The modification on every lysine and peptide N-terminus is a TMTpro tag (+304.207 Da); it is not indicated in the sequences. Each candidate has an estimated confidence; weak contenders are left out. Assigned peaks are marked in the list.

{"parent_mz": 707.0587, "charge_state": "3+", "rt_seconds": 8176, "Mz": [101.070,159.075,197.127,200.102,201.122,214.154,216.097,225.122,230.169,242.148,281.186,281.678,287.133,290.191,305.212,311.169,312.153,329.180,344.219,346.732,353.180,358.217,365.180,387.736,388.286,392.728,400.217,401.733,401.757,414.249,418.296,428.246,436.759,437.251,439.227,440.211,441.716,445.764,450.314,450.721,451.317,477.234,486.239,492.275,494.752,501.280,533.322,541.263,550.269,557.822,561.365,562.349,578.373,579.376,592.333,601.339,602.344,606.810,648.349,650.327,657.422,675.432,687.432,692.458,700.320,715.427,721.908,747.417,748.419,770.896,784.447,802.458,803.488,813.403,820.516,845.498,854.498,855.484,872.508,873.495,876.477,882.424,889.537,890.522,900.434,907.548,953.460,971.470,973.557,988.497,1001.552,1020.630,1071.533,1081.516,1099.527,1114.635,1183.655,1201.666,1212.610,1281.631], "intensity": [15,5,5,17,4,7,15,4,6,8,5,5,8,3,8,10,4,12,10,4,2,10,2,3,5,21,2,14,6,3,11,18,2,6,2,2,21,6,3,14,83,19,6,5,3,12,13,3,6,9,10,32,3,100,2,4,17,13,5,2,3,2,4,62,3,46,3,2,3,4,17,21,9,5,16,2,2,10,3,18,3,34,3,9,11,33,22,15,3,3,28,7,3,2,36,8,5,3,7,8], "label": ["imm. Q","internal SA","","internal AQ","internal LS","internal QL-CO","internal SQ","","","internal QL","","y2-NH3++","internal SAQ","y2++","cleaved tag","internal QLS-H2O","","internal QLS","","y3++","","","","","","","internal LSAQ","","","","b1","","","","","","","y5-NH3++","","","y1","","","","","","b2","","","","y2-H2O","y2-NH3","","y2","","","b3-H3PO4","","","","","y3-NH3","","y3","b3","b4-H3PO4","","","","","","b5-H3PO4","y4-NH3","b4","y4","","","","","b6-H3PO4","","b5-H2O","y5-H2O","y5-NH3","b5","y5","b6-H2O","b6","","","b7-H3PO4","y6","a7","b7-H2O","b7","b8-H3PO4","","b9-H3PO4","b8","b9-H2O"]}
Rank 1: IDS(+79.97)LSAQLSQLQK - confident
PTMs: phosphorylation on S3 | Formula: C77[13C]14H158N19[15N]4O31P | Calculated monoisotopic mass: 2118.1583 Da | Explained intensity: 71% | Backbone bonds with an ion: 12 of 12 | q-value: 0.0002 | Stretches of unproven order: none

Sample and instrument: Conditions of this sample: fraction: 5. Protein digestion was performed with trypsin. The peptide ions were fragmented by HCD.